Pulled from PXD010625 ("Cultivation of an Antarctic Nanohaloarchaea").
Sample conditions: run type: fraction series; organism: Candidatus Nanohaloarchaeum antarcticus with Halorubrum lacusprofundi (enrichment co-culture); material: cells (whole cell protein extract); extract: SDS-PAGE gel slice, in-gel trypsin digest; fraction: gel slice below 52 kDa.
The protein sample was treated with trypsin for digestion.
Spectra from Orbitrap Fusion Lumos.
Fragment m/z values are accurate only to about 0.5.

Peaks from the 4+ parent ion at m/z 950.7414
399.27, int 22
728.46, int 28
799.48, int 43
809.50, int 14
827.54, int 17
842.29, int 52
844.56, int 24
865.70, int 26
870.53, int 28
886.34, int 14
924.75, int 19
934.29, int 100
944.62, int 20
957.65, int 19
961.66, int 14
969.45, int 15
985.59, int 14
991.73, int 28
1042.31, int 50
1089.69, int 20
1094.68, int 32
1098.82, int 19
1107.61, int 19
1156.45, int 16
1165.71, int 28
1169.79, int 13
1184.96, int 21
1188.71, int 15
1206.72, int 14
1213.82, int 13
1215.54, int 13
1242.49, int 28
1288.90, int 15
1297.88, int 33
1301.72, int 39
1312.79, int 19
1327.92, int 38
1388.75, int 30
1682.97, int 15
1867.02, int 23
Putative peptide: TGSITSVQAVYVPADDLTDPSPATTFAHLDATVVLAR
Est. probability: 90%
Modified residues: none; Chemical formula: C168H267N43O57; Calculated mass: 3798.9316 Da; Mass error: +1.3 ppm; Intensity explained: 62%; Cleavages seen: 15 of 36; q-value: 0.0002; Observed mass: 3798.936 Da; Order taken from the database: T1-V10, P13-A14, P20-S21, P22-T25, D30-R37
Peaks accounted for:
809.50,y23³⁺
827.54,y8-NH3 or b9-H2O
842.29,y16²⁺
844.56,y8
865.70,y25³⁺
934.29,y18²⁺
944.62,b10
957.65,y9
991.73,y19²⁺
1042.31,y20²⁺
1089.69,b11-H2O or y21-H2O²⁺
1094.68,y10
1098.82,y21²⁺
1107.61,b11
1156.45,y22²⁺
1165.71,y11
1188.71,b12-H2O
1206.72,b12
1213.82,y23²⁺
1288.90,y25-H2O²⁺
1297.88,y25²⁺
1312.79,y12
1682.97,y16
1867.02,y18